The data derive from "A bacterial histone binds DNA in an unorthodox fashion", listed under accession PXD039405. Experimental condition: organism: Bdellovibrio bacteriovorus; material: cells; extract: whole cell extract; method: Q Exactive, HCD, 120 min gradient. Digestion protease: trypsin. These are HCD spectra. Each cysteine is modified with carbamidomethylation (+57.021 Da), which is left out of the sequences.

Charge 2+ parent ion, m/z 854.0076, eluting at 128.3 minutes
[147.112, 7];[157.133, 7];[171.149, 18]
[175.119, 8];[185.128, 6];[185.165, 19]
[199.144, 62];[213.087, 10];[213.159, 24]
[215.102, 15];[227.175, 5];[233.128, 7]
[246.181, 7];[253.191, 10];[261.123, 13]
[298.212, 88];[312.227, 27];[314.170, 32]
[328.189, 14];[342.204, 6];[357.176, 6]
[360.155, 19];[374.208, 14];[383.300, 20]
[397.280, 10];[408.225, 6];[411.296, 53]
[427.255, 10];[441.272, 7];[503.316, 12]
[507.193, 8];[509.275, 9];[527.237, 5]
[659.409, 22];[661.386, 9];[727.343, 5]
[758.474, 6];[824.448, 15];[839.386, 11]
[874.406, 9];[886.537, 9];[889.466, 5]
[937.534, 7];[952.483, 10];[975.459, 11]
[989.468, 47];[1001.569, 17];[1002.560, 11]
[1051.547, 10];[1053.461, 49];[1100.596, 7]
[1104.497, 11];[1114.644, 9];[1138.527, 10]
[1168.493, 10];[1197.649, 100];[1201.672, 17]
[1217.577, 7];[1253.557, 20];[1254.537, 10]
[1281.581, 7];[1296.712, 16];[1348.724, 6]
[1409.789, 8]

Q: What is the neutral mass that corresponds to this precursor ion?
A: Take the m/z, subtract 1.00728, multiply what remains by 2, and you get 1706.001 Da.

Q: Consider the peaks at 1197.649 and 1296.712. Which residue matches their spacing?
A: A residue mass of 99.068, that of valine (V), matches the observed gap of 99.063.

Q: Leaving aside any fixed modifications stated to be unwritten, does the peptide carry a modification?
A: No, none to report.

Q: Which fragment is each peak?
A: 147.11 y(1), 246.18 y(2), 661.39 y(6), 824.45 y(7), 937.53 y(8), 1100.60 y(9), 1197.65 y(10), 1296.71 y(11), 1409.79 y(12), 199.14 b(2), 298.21 b(3), 411.30 b(4), 171.15 a(2), 383.30 a(4), 312.23 int(VVI), 374.21 int(PYI)

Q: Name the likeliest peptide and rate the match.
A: VVVIVPYIYSSQLVK [0.99]
Another precursor seems to contribute: DPFM[Oxidation]SIDQVGVGSLVK, 2+, precursor 854.43. Ions: 213.09 b(2), 360.16 b(3), 503.32 y(5), 507.19 b(4), 659.41 y(7), 758.47 y(8), 886.54 y(9), 1114.64 y(11), 1201.67 y(12)